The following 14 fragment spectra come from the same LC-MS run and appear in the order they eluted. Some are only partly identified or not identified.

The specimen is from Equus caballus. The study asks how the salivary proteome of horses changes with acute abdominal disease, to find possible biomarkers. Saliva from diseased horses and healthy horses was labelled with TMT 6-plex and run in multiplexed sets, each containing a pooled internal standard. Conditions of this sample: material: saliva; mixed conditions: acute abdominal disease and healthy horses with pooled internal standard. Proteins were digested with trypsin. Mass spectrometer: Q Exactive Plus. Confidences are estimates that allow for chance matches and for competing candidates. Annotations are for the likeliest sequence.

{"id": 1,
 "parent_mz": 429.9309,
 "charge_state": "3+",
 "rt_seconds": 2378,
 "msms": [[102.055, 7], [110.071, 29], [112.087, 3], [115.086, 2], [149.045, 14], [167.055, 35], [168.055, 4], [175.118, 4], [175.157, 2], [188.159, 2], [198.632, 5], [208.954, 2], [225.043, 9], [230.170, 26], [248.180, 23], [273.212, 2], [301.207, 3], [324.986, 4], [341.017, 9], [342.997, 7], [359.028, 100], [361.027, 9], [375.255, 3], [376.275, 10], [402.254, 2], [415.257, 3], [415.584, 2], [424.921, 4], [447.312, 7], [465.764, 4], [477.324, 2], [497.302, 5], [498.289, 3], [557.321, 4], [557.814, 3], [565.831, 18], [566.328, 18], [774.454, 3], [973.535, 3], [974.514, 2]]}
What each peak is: 376.275 y1 | 447.312 y2 | 774.454 y5 | 497.302 b2-NH3 | 102.055 immonium E | 112.087 immonium R-NH3 | 230.170 intact tag
Possible peptides:
* [TMT6plex]-QRPTEAK[TMT6plex] [75%]
* none of these [25%]

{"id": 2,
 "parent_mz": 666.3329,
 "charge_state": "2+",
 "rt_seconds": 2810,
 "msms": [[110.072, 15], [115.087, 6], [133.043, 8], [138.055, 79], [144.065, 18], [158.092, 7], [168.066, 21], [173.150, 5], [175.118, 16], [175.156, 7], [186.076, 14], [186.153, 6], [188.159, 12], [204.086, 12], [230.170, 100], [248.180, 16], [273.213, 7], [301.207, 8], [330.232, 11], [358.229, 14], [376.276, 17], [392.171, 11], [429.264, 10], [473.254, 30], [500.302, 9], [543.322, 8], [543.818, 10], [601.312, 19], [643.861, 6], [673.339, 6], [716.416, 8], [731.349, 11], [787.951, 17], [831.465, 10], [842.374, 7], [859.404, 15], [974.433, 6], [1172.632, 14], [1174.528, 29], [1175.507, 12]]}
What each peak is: 175.118 y1 | 392.171 y3 | 731.349 y6 | 859.404 y7 | 974.433 y8 | 358.229 b1 | 473.254 b2 | 601.312 b3 | 158.092 y1-NH3 | 842.374 y7-NH3 | 330.232 a1 | 133.043 immonium C(cam) | 230.170 intact tag
Possible peptides:
* [TMT6plex]-QDQPLEC[Carbamidomethyl]GR [99%]
Mass error: +0.8 ppm

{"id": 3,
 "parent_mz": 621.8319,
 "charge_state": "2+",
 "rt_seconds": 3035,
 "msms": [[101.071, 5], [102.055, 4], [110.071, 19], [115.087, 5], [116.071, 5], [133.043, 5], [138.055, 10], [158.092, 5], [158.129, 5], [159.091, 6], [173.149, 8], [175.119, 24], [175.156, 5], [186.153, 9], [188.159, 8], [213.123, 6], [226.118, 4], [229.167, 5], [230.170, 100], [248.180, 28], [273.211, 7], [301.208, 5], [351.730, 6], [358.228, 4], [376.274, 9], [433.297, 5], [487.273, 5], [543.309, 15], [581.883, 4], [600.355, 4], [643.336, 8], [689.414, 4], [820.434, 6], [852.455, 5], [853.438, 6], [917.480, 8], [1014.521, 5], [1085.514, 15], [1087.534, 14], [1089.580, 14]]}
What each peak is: 175.119 y1 | 301.208 b1 | 358.228 b2 | 543.309 b4 | 158.092 y1-NH3 | 273.211 a1 | 101.071 immonium Q | 159.091 immonium W | 230.170 intact tag
Possible peptides:
* [TMT6plex]-AGGQPQNWR [99%]
Mass error: +2.0 ppm

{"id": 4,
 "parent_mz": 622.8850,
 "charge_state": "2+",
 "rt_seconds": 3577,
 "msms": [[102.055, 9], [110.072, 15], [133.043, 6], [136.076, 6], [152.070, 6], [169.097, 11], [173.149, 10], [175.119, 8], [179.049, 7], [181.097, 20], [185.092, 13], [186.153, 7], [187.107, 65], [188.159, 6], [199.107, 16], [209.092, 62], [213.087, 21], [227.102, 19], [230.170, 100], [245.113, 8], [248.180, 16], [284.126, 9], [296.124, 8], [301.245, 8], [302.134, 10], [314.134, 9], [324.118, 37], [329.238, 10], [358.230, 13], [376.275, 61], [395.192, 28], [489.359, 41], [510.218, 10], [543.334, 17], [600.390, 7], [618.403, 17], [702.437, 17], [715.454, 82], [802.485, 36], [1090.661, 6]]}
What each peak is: none
Possible peptides: none found

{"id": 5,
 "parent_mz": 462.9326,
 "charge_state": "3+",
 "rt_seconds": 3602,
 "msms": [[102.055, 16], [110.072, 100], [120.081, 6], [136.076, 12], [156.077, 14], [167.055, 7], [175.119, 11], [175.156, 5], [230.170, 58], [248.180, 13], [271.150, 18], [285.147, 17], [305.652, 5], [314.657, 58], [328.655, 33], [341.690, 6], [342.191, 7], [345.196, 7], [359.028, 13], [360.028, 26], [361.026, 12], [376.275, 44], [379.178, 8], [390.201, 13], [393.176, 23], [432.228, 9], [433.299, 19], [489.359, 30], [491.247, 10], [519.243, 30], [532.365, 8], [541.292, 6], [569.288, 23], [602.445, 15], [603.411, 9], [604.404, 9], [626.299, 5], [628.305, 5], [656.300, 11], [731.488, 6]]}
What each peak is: 376.275 y1 | 489.359 y2 | 602.445 y3 | 731.488 y4 | 390.201 b1 | 519.243 b2 | 656.300 b3 | 328.655 b3²⁺ | 393.176 b4²⁺ | 491.247 a2 | 628.305 a3 | 102.055 immonium E | 110.072 immonium H | 230.170 intact tag
Possible peptides:
* [TMT6plex]-C[Carbamidomethyl]EHELLK[TMT6plex] [99%]
Mass error: +1.2 ppm

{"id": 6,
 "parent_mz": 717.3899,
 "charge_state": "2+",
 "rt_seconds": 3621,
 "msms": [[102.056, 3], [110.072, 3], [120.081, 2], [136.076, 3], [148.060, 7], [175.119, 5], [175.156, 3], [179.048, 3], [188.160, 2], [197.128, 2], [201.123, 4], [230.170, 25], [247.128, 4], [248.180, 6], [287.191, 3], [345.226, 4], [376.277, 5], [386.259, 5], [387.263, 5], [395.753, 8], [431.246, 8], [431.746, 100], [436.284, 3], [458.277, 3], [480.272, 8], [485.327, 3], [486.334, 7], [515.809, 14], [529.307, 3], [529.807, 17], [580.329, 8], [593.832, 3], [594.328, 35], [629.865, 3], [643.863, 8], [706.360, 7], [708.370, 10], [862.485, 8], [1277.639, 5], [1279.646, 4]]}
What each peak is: 148.060 y1 | 247.128 y2 | 862.485 b3 | 480.272 b4²⁺ | 529.807 b5²⁺ | 594.328 b6²⁺ | 643.863 b7²⁺ | 102.056 immonium E | 230.170 intact tag
Possible peptides:
* [TMT6plex]-K[TMT6plex]C[Carbamidomethyl]DPVEVE [98%]
Mass error: +1.0 ppm

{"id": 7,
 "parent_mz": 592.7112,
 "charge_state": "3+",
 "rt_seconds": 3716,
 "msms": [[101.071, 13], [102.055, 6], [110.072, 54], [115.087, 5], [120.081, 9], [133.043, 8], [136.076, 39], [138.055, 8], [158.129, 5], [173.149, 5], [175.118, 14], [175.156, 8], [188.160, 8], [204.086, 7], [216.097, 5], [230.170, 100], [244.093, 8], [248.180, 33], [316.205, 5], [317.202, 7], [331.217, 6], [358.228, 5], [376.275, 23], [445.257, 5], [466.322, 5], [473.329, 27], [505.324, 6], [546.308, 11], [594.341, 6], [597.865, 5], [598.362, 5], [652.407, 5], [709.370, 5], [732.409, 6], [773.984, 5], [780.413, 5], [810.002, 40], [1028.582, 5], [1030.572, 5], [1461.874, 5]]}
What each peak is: 376.275 y1 | 473.329 y2 | 466.322 y4²⁺ | 317.202 b1 | 445.257 b2 | 546.308 b3 | 732.409 b5 | 652.407 b8²⁺ | 101.071 immonium Q | 230.170 intact tag
Possible peptides:
* [TMT6plex]-SQTVSITK[TMT6plex]PK[TMT6plex] [99%]
Mass error: -0.4 ppm

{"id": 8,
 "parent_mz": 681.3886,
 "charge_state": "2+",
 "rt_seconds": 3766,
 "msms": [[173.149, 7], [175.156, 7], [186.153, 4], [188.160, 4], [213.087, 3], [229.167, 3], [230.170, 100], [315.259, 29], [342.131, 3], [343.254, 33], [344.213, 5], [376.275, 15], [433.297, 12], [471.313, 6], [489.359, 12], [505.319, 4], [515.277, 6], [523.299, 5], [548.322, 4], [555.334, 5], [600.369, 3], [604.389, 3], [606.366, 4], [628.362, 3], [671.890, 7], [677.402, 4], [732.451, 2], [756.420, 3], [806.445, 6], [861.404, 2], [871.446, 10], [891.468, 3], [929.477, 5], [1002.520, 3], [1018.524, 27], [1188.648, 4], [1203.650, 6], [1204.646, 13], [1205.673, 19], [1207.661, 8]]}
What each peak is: 376.275 y1 | 433.297 y2 | 548.322 y3 | 891.468 y6 | 343.254 b1 | 471.313 b2 | 929.477 b6 | 315.259 a1 | 230.170 intact tag
Possible peptides:
* [TMT6plex]-LQVEDDGK[TMT6plex] [98%]
Mass error: +1.7 ppm

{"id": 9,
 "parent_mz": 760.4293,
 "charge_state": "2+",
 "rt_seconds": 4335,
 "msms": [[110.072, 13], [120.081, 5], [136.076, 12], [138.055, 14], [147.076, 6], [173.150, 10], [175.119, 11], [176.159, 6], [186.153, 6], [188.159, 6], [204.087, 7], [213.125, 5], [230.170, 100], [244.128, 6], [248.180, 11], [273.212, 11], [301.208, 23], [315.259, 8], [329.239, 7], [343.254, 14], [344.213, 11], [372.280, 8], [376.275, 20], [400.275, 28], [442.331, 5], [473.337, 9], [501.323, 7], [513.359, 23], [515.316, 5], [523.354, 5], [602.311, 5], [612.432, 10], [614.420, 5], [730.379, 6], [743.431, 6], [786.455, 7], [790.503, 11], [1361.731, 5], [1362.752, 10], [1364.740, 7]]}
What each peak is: 376.275 y1 | 523.354 y2 | 790.503 y5 | 344.213 b1 | 120.081 immonium F | 230.170 intact tag
Possible peptides:
* [TMT6plex]-NQEQ[Deamidated]PGLFK[TMT6plex] [30%]
* [TMT6plex]-NQ[Deamidated]EQPGLFK[TMT6plex] [30%]
* none of these [40%]
Localization is not certain.

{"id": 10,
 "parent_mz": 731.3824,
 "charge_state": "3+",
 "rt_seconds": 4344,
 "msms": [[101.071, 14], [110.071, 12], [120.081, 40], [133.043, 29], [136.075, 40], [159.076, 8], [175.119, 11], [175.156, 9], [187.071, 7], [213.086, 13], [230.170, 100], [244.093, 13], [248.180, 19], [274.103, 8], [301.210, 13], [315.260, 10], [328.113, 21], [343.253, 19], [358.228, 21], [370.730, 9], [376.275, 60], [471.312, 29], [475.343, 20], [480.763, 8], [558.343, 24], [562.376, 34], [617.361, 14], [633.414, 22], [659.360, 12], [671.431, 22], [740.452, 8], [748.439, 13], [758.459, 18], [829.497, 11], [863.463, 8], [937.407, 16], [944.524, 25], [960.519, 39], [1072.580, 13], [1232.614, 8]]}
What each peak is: 376.275 y1 | 475.343 y2 | 562.376 y3 | 633.414 y4 | 748.439 y5 | 863.463 y6 | 960.519 y7 | 480.763 y7²⁺ | 358.228 b1 | 471.312 b2 | 558.343 b3 | 671.431 b4 | 758.459 b5 | 829.497 b6 | 944.524 b7 | 1072.580 b8 | 1232.614 b9 | 740.452 b5-H2O | 159.076 SA internal | 187.071 AD internal | 213.086 PD internal | 244.093 DQ internal | 274.103 SAD internal | 328.113 PDD internal | 101.071 immonium Q | 133.043 immonium C(cam) | 230.170 intact tag
Possible peptides:
* [TMT6plex]-QLSLSADQC[Carbamidomethyl]PDDASVK[TMT6plex] [99%]
Mass error: +2.6 ppm

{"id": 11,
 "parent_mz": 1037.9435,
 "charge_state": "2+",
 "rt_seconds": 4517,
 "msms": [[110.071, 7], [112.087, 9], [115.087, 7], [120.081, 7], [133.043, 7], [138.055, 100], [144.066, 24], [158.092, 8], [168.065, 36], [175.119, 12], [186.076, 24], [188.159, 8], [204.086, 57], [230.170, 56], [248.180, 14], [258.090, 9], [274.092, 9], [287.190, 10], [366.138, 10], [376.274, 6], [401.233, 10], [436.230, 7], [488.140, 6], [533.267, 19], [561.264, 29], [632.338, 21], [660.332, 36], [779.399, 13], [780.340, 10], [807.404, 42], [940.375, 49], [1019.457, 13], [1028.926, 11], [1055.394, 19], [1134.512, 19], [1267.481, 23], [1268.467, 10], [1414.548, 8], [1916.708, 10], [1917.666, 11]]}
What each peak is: 175.119 y1 | 436.230 y4 | 780.340 y7 | 940.375 y8 | 1055.394 y9 | 1267.481 y11 | 1414.548 y12 | 287.190 b1 | 401.233 b2 | 561.264 b3 | 660.332 b4 | 807.404 b5 | 1134.512 b8 | 158.092 y1-NH3 | 533.267 a3 | 632.338 a4 | 1028.926 p-NH3²⁺ | 258.090 C[Carbamidomethyl]P internal | 488.140 PDDC[Carbamidomethyl] internal | 112.087 immonium R-NH3 | 120.081 immonium F | 133.043 immonium C(cam) | 230.170 intact tag
Possible peptides:
* [TMT6plex]-GNC[Carbamidomethyl]VFPDDC[Carbamidomethyl]PC[Carbamidomethyl]SFGGR as its M+1 isotope [99%]

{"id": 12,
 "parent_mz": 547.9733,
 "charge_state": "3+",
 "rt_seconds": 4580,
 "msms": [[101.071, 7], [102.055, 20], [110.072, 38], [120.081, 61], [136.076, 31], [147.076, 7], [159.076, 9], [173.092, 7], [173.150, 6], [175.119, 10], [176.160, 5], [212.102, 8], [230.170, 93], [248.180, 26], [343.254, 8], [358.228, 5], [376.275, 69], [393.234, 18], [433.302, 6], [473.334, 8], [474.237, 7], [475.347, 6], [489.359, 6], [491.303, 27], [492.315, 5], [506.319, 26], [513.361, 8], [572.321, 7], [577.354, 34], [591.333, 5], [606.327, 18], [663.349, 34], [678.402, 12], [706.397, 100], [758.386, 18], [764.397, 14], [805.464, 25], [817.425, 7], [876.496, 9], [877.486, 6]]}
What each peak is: 376.275 y1 | 491.303 y2 | 606.327 y3 | 663.349 y4 | 764.397 y5 | 393.234 b1 | 506.319 b2 | 577.354 b3 | 706.397 b4 | 805.464 b5 | 876.496 b6 | 817.425 y6-H2O | 678.402 a4 | 159.076 TG internal | 173.092 AT internal | 102.055 immonium E | 136.076 immonium Y | 230.170 intact tag
Possible peptides:
* [TMT6plex]-YLAEVATGDN[Deamidated]K[TMT6plex] as its M+2 isotope [90%]

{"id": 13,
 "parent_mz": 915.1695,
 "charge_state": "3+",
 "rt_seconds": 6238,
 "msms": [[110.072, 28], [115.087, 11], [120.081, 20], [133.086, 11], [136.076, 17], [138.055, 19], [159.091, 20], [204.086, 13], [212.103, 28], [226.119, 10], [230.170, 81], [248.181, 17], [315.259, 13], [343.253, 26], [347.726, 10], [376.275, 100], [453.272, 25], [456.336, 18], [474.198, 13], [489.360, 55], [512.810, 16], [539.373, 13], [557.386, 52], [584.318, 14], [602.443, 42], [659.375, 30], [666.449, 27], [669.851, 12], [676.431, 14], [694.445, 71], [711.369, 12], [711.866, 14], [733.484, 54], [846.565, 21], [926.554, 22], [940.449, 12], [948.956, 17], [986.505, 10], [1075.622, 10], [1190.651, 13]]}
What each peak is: 376.275 y1 | 489.360 y2 | 602.443 y3 | 733.484 y4 | 846.565 y5 | 1075.622 y7 | 1190.651 y8 | 343.253 b1 | 456.336 b2 | 557.386 b3 | 694.445 b4 | 347.726 b4²⁺ | 453.272 b6²⁺ | 584.318 b8²⁺ | 669.851 b10²⁺ | 948.956 b15²⁺ | 539.373 b3-H2O | 676.431 b4-H2O | 711.369 b11-H2O²⁺ | 711.866 b11-NH3²⁺ | 940.449 b15-NH3²⁺ | 315.259 a1 | 666.449 a4 | 212.103 PN internal | 474.198 PNFN[Deamidated] internal | 110.072 immonium H | 120.081 immonium F | 230.170 intact tag
Possible peptides:
* [TMT6plex]-IITHPNFN[Deamidated]GNTLDNDIMLIK[TMT6plex] as its M+1 isotope [90%]

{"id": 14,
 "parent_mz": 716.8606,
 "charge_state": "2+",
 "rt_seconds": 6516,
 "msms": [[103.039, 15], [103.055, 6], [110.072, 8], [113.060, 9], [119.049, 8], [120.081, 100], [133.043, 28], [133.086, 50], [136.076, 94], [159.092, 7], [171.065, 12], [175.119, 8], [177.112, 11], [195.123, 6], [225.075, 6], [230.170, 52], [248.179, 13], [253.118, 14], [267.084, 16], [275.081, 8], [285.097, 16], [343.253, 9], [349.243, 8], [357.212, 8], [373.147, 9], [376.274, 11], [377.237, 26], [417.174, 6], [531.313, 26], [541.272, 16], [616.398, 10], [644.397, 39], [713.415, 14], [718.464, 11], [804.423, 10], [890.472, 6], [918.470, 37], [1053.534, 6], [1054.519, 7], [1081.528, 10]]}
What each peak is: 253.118 y2 | 377.237 b1 | 531.313 b3 | 644.397 b4 | 804.423 b5 | 918.470 b6 | 1081.528 b7 | 349.243 a1 | 616.398 a4 | 890.472 a6 | 1053.534 a7 | 275.081 C[Carbamidomethyl]N internal | 120.081 immonium F | 133.043 immonium C(cam) | 136.076 immonium Y | 230.170 intact tag
Possible peptides:
* [TMT6plex]-FPGLC[Carbamidomethyl]NYVFS [99%]
Mass error: +0.5 ppm